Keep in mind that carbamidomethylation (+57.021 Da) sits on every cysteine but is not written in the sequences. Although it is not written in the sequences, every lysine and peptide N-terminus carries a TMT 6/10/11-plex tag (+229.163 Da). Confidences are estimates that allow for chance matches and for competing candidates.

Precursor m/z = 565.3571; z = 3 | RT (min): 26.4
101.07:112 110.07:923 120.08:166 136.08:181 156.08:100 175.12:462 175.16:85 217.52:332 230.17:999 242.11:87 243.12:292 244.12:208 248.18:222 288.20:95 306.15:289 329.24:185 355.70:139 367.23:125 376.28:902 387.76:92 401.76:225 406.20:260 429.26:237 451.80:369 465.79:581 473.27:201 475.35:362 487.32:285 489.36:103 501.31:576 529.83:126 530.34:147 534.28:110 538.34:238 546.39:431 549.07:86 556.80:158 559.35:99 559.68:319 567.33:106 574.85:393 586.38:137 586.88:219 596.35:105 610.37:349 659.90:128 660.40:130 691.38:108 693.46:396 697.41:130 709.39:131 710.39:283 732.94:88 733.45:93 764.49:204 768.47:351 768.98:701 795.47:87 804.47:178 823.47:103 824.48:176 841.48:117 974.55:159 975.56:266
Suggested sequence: KTNQAFAVK
Conf.: 0.99
Not ruled out: n/a
Mods: only the fixed ones
Calculated mass: 1693.0495 Da
Mass error: -0.0 ppm
Backbone bonds with an ion: 6 of 8
Protein's organism: Rattus norvegicus
Stretches of unproven order: K1-N3
Interpreted peaks: {"101.07": "immonium Q", "120.08": "immonium F", "230.17": "intact tag", "376.28": "y1", "401.76": "b3++", "465.79": "b4++", "475.35": "y2", "501.31": "b5++", "546.39": "y3", "559.35": "parent-H2O+++", "559.68": "parent-NH3+++", "574.85": "b6++", "610.37": "b7++", "659.90": "b8++", "660.40": "b8++ M+1", "693.46": "y4", "764.49": "y5"}

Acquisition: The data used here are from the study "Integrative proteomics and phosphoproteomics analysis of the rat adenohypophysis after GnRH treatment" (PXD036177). This one is from Rattus norvegicus. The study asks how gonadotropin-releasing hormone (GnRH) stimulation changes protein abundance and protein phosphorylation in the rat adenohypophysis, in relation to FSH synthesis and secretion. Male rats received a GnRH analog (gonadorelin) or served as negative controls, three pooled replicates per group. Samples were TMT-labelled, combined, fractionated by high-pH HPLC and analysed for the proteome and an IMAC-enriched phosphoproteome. Digestion enzyme: trypsin. Acquired on Q Exactive HF with HCD.